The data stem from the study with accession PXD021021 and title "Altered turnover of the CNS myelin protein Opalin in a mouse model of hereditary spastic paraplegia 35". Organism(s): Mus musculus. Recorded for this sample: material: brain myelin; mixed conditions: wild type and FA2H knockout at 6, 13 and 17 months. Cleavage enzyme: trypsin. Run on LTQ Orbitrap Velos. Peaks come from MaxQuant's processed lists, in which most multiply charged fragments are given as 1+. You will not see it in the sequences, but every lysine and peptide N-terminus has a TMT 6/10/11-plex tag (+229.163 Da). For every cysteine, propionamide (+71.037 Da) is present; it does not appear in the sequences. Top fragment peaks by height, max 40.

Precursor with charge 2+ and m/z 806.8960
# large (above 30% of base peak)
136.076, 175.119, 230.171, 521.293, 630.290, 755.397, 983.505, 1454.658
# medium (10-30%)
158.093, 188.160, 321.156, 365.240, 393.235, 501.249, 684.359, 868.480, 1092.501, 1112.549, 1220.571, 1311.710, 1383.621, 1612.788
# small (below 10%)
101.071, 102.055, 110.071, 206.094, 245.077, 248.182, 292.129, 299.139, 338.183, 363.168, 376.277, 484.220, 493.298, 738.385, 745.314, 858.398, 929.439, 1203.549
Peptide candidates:
#1 YQYAIDEYYR (prob. 0.99)
Modified residues: only the fixed ones | Mass error: +0.1 ppm | Share of listed intensity explained: 79% | Bond coverage: 9 of 9 | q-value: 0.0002 | Protein match: Protein FAM177A1 (Fam177a1, Q8BR63) | Location: 127-136 | Protein's organism: Mus musculus
Peak annotations:
101.071 → imm. Q
102.055 → imm. E
136.076 → imm. Y
158.093 → y(1)-NH3
175.119 → y(1)
230.171 → tag ion
245.077 → internal-DE
292.129 → internal-QY
321.156 → y(2)-NH3
338.183 → y(2)
363.168 → internal-QYA
365.240 → a(1)
393.235 → b(1)
484.220 → y(3)-NH3
493.298 → a(2)
501.249 → y(3)
521.293 → b(2)
630.290 → y(4)
684.359 → b(3)
745.314 → y(5)
755.397 → b(4)
858.398 → y(6)
868.480 → b(5)
929.439 → y(7)
983.505 → b(6)
1092.501 → y(8)
1112.549 → b(7)
1220.571 → y(9)
1612.788 → p